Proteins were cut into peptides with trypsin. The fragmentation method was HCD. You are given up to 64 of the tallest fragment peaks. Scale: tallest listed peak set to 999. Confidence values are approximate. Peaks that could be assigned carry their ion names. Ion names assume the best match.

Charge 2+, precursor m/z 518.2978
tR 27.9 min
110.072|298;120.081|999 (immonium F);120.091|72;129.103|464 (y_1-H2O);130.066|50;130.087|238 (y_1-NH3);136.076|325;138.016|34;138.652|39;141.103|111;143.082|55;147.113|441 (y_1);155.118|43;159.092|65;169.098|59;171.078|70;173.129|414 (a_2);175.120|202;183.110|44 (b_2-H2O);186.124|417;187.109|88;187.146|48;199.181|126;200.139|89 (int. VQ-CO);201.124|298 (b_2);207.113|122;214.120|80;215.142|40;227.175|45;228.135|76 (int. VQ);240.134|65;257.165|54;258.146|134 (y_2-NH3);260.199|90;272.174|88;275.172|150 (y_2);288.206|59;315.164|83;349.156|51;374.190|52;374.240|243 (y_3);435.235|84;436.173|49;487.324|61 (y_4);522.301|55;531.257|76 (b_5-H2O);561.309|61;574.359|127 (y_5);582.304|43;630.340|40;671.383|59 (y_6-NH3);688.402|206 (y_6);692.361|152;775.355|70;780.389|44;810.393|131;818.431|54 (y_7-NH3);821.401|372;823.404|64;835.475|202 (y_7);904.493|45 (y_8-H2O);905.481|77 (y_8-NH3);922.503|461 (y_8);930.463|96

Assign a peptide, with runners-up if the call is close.
ISFNSIVQK
Conf.: firm